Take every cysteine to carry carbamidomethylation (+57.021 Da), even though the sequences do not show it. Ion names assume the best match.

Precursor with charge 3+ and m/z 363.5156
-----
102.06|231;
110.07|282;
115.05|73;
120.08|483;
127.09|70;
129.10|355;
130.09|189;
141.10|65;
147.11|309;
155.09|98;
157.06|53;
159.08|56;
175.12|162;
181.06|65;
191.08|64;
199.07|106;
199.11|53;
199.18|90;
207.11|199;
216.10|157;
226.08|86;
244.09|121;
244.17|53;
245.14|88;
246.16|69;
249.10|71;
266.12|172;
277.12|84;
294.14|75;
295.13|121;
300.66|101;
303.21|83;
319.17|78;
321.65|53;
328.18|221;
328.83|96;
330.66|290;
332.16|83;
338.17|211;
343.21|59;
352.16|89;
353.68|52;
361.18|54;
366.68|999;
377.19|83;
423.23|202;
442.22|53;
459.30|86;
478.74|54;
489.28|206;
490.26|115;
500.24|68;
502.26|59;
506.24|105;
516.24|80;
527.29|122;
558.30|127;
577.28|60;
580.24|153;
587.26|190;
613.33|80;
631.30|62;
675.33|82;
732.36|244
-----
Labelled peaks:
E immonium	102.06
y1-H2O	129.10
y1-NH3	130.09
y1	147.11
a2	216.10
b2-H2O	226.08
b2	244.09
y4 2+	245.14
y5-H2O 2+	300.66
y2	303.21
y6 2+	338.17
y7 2+	366.68
y8 2+	423.23
y9-H2O 2+	478.74
y4	489.28
y6	675.33
y7	732.36
Proposed peptides:
- NEIGGEGERK (99%)
Theoretical neutral mass: 1087.5258 Da; Bonds covered: 6 of 9; Protein: Signal-induced proliferation-associated 1-like protein 1 (SIPA1L1, O43166); Residues: 419-428; Order not shown by the fragments: N1-E2, G5-E6, G7-E8

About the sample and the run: The analysed material came from Homo sapiens. The sample: material: primary fallopian tube epithelial cells. The protease here was trypsin. How were the ions fragmented? By HCD.